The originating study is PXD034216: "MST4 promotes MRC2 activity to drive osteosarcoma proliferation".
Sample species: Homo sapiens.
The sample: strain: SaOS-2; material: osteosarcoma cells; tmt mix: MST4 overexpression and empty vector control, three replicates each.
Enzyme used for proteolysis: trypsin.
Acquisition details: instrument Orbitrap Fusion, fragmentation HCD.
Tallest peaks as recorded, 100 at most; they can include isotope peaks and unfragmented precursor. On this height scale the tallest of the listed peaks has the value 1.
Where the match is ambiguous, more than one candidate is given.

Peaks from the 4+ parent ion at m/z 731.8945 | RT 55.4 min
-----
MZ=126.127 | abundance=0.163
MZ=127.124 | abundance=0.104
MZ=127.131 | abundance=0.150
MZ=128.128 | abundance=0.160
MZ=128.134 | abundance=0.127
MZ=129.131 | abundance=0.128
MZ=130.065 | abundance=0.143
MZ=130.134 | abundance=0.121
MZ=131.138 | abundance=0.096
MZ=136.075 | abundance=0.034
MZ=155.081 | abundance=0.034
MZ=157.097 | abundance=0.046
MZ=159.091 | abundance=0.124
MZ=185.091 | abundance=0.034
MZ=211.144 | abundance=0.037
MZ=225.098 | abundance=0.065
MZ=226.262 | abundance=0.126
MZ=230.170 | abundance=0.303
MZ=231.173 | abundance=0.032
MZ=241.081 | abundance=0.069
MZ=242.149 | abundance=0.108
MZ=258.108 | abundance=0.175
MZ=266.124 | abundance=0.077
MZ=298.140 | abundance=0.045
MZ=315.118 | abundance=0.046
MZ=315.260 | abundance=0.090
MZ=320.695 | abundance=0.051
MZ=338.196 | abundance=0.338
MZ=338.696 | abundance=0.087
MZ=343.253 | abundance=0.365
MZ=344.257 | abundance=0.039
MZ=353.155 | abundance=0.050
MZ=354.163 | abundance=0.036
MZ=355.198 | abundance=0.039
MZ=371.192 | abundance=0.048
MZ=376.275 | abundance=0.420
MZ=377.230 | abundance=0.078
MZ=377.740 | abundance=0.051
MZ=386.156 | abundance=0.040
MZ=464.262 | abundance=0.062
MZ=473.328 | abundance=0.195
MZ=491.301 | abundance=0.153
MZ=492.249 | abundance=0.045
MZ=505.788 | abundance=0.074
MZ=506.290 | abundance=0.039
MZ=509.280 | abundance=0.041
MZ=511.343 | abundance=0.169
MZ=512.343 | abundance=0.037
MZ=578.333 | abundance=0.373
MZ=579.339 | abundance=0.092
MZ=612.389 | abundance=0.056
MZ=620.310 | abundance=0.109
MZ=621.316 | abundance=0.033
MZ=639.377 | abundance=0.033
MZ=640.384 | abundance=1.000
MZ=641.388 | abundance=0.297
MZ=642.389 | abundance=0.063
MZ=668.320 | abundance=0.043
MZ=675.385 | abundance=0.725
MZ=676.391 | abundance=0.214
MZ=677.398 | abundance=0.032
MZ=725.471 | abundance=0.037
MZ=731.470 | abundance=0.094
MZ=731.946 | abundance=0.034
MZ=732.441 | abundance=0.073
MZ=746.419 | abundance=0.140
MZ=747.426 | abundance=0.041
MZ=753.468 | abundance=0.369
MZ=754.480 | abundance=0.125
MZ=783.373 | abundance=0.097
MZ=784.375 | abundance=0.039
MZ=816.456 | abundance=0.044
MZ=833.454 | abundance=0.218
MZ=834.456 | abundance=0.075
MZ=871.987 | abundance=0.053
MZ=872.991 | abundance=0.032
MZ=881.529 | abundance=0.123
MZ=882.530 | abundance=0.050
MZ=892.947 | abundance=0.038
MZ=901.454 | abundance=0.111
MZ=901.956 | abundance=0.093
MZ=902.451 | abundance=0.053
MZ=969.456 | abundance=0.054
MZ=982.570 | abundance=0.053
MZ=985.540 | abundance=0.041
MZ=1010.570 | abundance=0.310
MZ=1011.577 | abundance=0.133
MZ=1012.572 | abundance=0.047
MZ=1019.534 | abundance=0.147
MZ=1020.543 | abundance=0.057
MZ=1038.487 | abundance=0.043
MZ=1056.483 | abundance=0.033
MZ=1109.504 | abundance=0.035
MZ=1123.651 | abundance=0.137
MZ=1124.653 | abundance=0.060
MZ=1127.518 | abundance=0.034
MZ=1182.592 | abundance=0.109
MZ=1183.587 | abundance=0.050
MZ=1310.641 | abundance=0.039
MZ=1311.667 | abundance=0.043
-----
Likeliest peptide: (tmt)-LPAELQELPGLSHQYWSAPSDK(tmt)
Conf.: firm
PTMs: a TMT 6/10/11-plex tag on the N-terminus and a TMT 6/10/11-plex tag on K22 | Chemical formula: C128[13C]8H208N30[15N]2O39 | Calculated mass: 2923.5486 Da | Mass error: +0.1 ppm | Backbone bonds with an ion: 15 of 21 | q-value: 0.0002 | Order not fixed by the main ion series: P2-A3, P9-Q14
Marked peaks: 376.275 y1, 491.301 y2, 578.333 y3, 675.385 y4, 338.196 y4++, 746.419 y5, 833.454 y6, 1019.534 y7, 1182.592 y8, 901.454 y14++, 343.253 b1, 511.343 b3, 640.384 b4, 753.468 b5, 881.529 b6, 1010.570 b7, 1123.651 b8, 871.987 b14++, 892.947 y14-NH3++, 315.260 a1, 612.389 a4, 725.471 a5, 982.570 a7, 155.081 int PG, 157.097 int PS-CO, 185.091 int PS, 211.144 int LP, 225.098 int SH, 242.149 int LQ, 258.108 int QE, 266.124 int HQ, 298.140 int PAE, 353.155 int SHQ, 355.198 int PGLS, 371.192 int ELQ, 620.310 int PGLSHQ, 668.320 int PAELQE, 136.075 Imm-Y, 159.091 Imm-W, 230.170 tag ion, 126.127 reporter ion, 127.124 reporter ion, 127.131 reporter ion, 128.128 reporter ion, 128.134 reporter ion, 129.131 reporter ion, 130.134 reporter ion, 131.138 reporter ion, 231.173 tag ion 13C, 338.696 y4++ 13C, 344.257 b1 13C, 512.343 b3 13C, 579.339 y3 13C, 621.316 int PGLSHQ 13C, 641.388 b4 13C, 642.389 b4 13C2, 676.391 y4 13C, 677.398 y4 13C2, 747.426 y5 13C, 834.456 y6 13C, 882.530 b6 13C, 901.956 y14++ 13C, 902.451 y14++ 13C2, 1011.577 b7 13C, 1020.543 y7 13C, 1124.653 b8 13C, 1183.587 y8 13C